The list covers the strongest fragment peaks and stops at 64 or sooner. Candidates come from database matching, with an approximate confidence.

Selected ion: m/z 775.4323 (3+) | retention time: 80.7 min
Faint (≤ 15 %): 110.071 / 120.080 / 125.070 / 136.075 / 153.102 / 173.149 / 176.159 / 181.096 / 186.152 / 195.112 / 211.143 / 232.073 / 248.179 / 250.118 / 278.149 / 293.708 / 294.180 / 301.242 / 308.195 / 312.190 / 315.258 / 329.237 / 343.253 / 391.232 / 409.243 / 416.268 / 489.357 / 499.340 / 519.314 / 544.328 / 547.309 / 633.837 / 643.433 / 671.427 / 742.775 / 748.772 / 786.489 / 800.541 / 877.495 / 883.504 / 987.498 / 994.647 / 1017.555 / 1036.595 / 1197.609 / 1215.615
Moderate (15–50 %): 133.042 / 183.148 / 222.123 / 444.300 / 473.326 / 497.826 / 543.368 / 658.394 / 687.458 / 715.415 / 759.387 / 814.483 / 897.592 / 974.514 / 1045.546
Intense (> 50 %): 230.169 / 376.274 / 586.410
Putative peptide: (tmt)-VSMPDVELNLK(tmt)S(ph)PK(tmt)
Probability: 99%
Also possible: none
Modifications: a TMT 6/10/11-plex tag on the N-terminus, a TMT 6/10/11-plex tag on K11, phosphorylation on S12 and a TMT 6/10/11-plex tag on K14 | Molecular formula: C92[13C]12H178N20[15N]3O31PS | Calculated mass: 2323.2831 Da | Mass error: -3.5 ppm | Explained intensity: 25% | Bonds covered: 7 of 13 | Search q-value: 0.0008 | Source protein: Neuroblast differentiation-associated protein AHNAK (AHNAK, Q09666) | Observed mass: 2323.275 Da
Fragment matches:
230.169  tag ion
301.242  a1
329.237  b1
376.274  y1
416.268  b2
473.326  y2
519.314  a3
547.309  b3
742.775  precursor-H3PO4^3+
759.387  b5
877.495  b12-H3PO4^2+
987.498  b7

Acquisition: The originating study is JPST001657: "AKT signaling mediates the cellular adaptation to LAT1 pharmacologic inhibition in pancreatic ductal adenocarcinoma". Taxonomy: Homo sapiens. The proteins underwent trypsin digestion. Which instrument? Q Exactive.